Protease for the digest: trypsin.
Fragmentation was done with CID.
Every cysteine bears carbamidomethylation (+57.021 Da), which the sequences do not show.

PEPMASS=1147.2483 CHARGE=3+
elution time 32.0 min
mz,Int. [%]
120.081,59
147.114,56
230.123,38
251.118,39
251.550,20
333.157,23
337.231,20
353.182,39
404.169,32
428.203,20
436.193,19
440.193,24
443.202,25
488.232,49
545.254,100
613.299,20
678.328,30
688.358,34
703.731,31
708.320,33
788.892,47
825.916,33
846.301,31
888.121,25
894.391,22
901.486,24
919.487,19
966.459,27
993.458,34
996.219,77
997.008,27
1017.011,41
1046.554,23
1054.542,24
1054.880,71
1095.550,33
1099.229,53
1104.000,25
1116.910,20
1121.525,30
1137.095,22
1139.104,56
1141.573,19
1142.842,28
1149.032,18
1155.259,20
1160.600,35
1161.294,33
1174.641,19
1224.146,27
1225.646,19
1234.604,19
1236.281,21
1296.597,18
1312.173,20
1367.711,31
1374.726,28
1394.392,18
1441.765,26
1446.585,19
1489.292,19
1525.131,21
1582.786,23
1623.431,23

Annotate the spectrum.
147.114 = y1; 488.232 = y4; 545.254 = y5; 708.320 = y6; 894.391 = y7; 993.458 = y8; 1121.525 = y9; 1234.604 = y10; 1017.011 = y17²⁺; 1367.711 = y23²⁺; 1054.542 = y27³⁺; 966.459 = b8; 825.916 = b14²⁺; 997.008 = b17²⁺; 1224.146 = b21²⁺; 1582.786 = b27²⁺; 251.118 = a2; 1141.573 = prec-NH3³⁺; 333.157 = int. FGQ; 120.081 = F immonium; 1054.880 = y27³⁺+i

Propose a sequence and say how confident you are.
MFGQELLFGRLDKDTLQNVLQVWYGPDEK
ID confidence: firm